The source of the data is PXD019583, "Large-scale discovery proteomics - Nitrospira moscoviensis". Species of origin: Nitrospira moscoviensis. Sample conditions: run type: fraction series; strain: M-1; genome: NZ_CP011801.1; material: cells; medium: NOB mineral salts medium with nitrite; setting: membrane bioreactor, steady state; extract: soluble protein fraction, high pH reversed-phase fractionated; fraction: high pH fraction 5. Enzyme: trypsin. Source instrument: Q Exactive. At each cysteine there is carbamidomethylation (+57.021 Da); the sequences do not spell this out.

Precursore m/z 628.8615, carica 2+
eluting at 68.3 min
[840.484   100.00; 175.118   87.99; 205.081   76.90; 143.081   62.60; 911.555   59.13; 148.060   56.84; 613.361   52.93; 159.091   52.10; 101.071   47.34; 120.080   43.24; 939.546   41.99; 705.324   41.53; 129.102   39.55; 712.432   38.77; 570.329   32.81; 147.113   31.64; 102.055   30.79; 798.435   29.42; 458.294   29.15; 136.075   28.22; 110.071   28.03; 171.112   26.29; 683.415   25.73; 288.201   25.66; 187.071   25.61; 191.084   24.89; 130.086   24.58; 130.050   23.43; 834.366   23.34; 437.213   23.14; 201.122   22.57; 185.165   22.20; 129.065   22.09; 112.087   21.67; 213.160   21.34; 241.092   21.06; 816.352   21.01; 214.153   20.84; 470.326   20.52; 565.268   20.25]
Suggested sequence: TRELIVQVLGE (prob. 99%)
Mods: none; Elemental formula: C55H97N15O18; Explained intensity: 40%; Source protein: YjbQ family protein (NITMOv2_0798, A0A0K2G8E6); Location: 130-140; Species: Nitrospira moscoviensis; Observed mass: 1255.708 Da
Peak identities: 148.060 (y1) | 205.081 (y2) | 613.361 (b5) | 712.432 (b6) | 840.484 (b7) | 939.546 (b8) | 130.050 (y1-H2O) | 187.071 (y2-H2O) | 911.555 (a8) | 101.071 (Q immonium) | 102.055 (E immonium) | 112.087 (R-NH3 immonium)